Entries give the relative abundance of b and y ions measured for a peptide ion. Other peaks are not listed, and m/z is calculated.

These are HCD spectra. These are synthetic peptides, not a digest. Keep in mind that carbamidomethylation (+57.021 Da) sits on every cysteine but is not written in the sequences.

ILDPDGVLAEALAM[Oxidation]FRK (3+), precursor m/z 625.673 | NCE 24
227.175	40	b2
342.202	28	b3
583.324	2	y10(2+)
661.368	5	y12(2+)
668.355	1	y5
718.882	3	y13(2+)
767.408	71	y14(2+)
824.922	100	y15(2+)
881.464	16	y16(2+)

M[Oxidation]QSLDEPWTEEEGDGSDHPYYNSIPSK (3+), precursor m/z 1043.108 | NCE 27
234.145	6	y2
276.101	64	b2
331.198	100	y3
363.133	21	b3
444.282	4	y4
476.217	6	b4
531.314	6	y5
591.244	22	b5
720.287	24	b6
732.841	12	y13(2+)
883.387	5	y16(2+)
947.908	6	y17(2+)
1012.429	13	y18(2+)
1030.395	7	b18(2+)
1062.953	24	y19(2+)
1068.536	13	y9
1204.519	79	y21(2+)
1269.041	17	y22(2+)
1326.554	21	y23(2+)
1383.096	10	y24(2+)
1426.612	24	y25(2+)
1464.675	6	y13
1636.724	5	y15

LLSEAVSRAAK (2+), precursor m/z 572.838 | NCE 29
147.113	14	y1
218.150	3	y2
227.175	31	b2
289.187	2	y3
314.207	6	b3
416.238	4	y8(2+)
428.748	2	b8(2+)
443.250	2	b4
459.754	43	y9(2+)
464.267	3	b9(2+)
514.287	3	b5
516.296	25	y10(2+)
532.320	16	y5
631.389	18	y6
702.426	24	y7
831.468	18	y8
856.489	3	b8
918.500	100	y9
927.526	4	b9
998.563	12	b10
1031.584	7	y10

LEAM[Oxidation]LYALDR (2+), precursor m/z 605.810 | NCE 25
175.119	11	y1
243.134	93	b2
290.146	17	y2
314.171	28	b3
403.230	19	y3
449.229	10	y7(2+)
461.206	29	b4
474.267	55	y4
484.747	66	y8(2+)
549.268	9	y9(2+)
637.330	94	y5
737.354	7	b6
750.414	69	y6
808.391	5	b7
897.450	33	y7
921.475	2	b8
968.487	100	y8
1036.502	1	b9
1097.530	15	y9

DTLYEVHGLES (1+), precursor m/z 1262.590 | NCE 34
217.082	9	b2
235.092	2	y2
330.166	23	b3
405.198	4	y4
493.229	25	b4
542.257	100	y5
622.272	44	b5
641.325	19	y6
721.340	17	b6
770.368	7	y7
858.399	28	b7
915.421	36	b8
933.431	6	y8
1028.505	16	b9
1147.563	2	y10
1157.547	15	b10

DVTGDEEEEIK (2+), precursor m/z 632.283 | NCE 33
147.113	22	y1
215.103	70	b2
260.197	20	y2
316.150	12	b3
389.239	12	y3
518.282	20	y4
525.235	12	y9(2+)
647.325	18	y5
776.367	27	y6
891.394	32	y7
948.416	73	y8
1049.463	100	y9

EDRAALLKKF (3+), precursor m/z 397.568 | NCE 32
166.086	59	y1
268.184	8	y4(2+)
294.181	87	y2
401.178	16	b3
422.276	47	y3
472.215	19	b4
513.309	9	b9(2+)
535.360	26	y4
543.252	100	b5
648.444	6	y5
656.336	45	b6
897.515	11	b8

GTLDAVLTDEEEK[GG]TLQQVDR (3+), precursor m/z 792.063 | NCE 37
159.076	26	b2
175.119	49	y1
195.111	1	y3(2+)
272.160	5	b3
290.146	27	y2
323.169	2	y5(2+)
387.187	14	b4
389.214	29	y3
430.235	5	y7(2+)
458.225	10	b5
517.273	53	y4
551.304	4	y8(2+)
557.293	6	b6
645.331	63	y5
758.416	53	y6
802.382	4	y12(2+)
852.905	9	y13(2+)
859.463	100	y7
909.447	6	y14(2+)
1101.601	41	y8
1230.644	29	y9
1359.686	20	y10
1488.729	12	y11
1603.756	14	y12
1704.803	16	y13
1817.888	5	y14

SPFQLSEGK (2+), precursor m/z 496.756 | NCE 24
147.113	4	y1
185.092	33	b2
204.134	27	y2
332.160	13	b3
333.177	6	y3
404.714	35	y7(2+)
420.209	27	y4
453.240	100	y8(2+)
460.219	16	b4
533.293	45	y5
573.303	10	b5
660.335	2	b6
661.352	40	y6
789.378	8	b7
808.420	70	y7
846.399	2	b8
905.473	4	y8

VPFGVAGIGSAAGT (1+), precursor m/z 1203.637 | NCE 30
197.128	17	b2
401.218	100	b4
500.287	55	b5
571.324	58	b6
628.345	66	b7
633.320	18	y8
704.357	13	y9
741.429	71	b8
798.451	15	b9
956.520	28	b11
1027.557	24	b12
1084.579	10	b13
1104.568	15	y13